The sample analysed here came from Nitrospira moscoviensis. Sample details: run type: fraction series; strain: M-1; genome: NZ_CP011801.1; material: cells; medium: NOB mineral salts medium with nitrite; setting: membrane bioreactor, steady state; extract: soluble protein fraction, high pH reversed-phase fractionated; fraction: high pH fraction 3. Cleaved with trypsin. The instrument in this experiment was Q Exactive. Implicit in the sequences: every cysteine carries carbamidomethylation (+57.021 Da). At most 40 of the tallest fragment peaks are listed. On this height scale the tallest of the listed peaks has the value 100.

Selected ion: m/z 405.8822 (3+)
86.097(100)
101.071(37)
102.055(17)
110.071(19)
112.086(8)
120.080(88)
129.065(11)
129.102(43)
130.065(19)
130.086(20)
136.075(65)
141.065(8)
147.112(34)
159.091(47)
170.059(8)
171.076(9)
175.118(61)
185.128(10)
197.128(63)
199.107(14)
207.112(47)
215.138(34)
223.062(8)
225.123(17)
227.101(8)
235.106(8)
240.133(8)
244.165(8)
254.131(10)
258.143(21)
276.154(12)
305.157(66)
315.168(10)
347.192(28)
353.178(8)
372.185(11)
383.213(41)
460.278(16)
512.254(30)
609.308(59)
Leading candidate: KNEPTWLAEK 0.99
Chemical formula: C55H86N14O17
Share of listed intensity explained: 32%
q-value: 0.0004
Measured neutral mass: 1214.625 Da
Residues the ladder does not order: K1-E3, P4-W6
Peak assignments: imm(L/I) 86.10 | imm(E) 102.06 | y1-H2O 129.10 | y1-NH3 130.09 | y1 147.11 | imm(W) 159.09 | y2-H2O 258.14 | y2 276.15 | y5-NH3++ 315.17 | y3 347.19 | b3 372.19 | y4 460.28